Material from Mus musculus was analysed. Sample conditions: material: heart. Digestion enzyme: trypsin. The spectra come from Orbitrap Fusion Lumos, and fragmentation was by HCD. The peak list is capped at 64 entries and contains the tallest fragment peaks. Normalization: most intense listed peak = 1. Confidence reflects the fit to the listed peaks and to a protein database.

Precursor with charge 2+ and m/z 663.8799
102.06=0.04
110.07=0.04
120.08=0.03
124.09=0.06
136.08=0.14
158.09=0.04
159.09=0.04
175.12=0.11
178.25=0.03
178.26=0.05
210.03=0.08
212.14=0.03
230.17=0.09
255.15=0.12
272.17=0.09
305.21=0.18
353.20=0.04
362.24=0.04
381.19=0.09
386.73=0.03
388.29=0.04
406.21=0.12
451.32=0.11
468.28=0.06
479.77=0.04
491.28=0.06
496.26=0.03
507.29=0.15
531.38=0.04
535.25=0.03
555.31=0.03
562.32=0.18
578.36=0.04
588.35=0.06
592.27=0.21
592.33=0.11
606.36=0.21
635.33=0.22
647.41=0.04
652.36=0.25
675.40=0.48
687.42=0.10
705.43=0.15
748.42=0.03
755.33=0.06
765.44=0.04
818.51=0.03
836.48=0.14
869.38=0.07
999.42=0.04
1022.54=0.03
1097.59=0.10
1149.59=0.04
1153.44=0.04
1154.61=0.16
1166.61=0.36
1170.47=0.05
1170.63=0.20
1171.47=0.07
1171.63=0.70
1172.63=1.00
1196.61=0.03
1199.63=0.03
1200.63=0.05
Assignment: [TMTpro]-GEALPPWPR, probability 0.99
Modified residues: a TMTpro tag on the N-terminus; Molecular formula: C56[13C]7H96N14[15N]2O15; Monoisotopic mass: 1325.7417 Da; Precursor error: +2.7 ppm; Explained intensity: 30%; Bond coverage: 7 of 8; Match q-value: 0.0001; Taxon: Mus musculus; Observed mass: 1325.745 Da; Residues the ladder does not order: P6-W7
Assignments:
  102.06 immonium E
  158.09 y1-NH3+
  159.09 immonium W
  175.12 y1+
  255.15 y2-NH3+
  272.17 y2+
  305.21 intact tag
  362.24 b1+
  381.19 internal-PPW
  491.28 b2+
  555.31 y4+
  562.32 b3+
  635.33 y5-NH3+
  647.41 a4+
  652.36 y5+
  675.40 b4+
  748.42 y6-NH3+
  765.44 y6+
  836.48 y7+